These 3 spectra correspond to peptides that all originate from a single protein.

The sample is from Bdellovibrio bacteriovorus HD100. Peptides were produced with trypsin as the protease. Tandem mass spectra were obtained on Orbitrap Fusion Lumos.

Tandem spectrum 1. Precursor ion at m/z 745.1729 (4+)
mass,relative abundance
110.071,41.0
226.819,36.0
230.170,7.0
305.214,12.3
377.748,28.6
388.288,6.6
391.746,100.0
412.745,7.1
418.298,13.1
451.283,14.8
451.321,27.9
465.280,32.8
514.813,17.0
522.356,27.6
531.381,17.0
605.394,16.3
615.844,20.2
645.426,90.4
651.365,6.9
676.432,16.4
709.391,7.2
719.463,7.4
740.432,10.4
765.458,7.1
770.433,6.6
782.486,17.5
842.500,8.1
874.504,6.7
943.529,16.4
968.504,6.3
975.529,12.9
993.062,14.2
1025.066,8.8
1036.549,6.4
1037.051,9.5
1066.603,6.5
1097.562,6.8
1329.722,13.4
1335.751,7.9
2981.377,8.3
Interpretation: [+304.2071]-ILNHFVSDAFK[+304.2071]DELAM[+15.9949]AK[+304.2071] - confident
Interpreted peaks:
imm. H 110.07
cleaved tag 305.21
b4^2 391.75
b1 418.30
y1 451.32
b5^2 465.28
b6^2 514.81
y2 522.36
b2 531.38
y3-CH4SO 605.39
b8^2 615.84
b3 645.43
b9^2 651.37
y4-CH4SO 676.43
y4 740.43
y8^2 765.46
b15^3 770.43
b4 782.49
y10-CH4SO^2 842.50
y10^2 874.50
y12-CH4SO^2 943.53
y12^2 975.53
y13-CH4SO^2 993.06
y13^2 1025.07

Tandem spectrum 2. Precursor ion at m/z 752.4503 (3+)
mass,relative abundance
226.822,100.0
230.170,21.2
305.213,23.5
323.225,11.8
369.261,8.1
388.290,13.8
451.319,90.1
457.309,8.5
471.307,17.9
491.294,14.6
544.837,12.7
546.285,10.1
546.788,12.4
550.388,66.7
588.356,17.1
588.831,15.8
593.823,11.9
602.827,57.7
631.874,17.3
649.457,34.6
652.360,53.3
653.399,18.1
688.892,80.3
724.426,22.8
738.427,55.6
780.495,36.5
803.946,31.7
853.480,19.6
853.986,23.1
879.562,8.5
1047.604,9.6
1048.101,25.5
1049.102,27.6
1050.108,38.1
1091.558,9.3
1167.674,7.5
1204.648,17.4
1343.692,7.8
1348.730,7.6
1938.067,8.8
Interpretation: [+304.2071]-K[+304.2071]GFFSSNVMVVK[+304.2071] - confident
Interpreted peaks:
cleaved tag 305.21
b1^2 369.26
y1 451.32
b3^2 471.31
b4^2 544.84
y2 550.39
b5^2 588.36
b6^2 631.87
y3 649.46
b7^2 688.89
b8^2 738.43
y4 780.50
b9^2 803.95
b10^2 853.48
b10^2 isotope 853.99
y5 879.56
y8 1167.67

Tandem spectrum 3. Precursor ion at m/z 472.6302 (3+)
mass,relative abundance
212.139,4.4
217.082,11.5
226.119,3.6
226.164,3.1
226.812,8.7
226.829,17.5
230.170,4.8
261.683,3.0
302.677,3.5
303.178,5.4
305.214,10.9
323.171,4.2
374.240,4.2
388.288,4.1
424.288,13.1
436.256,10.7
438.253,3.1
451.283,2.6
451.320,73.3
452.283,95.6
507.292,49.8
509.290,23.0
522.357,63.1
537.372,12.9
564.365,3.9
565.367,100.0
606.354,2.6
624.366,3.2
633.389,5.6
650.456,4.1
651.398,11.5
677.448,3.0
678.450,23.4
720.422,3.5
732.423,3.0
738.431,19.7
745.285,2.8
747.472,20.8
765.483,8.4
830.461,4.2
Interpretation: [+304.2071]-FILSEAK[+304.2071] - confident
Interpreted peaks:
int. SE 217.08
y1^2 226.16
y2^2 261.68
cleaved tag 305.21
a1 424.29
y1 451.32
b1 452.28
y2 522.36
a2 537.37
b2 565.37
y3-H2O 633.39
a3 650.46
y3 651.40
b3 678.45
y4-H2O 720.42
y4 738.43
b4-H2O 747.47
b4 765.48

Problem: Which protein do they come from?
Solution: Uncharacterized protein (Bd0857, Q6MPJ6).

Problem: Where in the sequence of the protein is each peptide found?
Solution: ILNHFVSDAFKDELAMAK (11-28), KGFFSSNVMVVK (120-131), FILSEAK (172-178).

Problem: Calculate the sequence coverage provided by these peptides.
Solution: 37 of 222 residues (17%).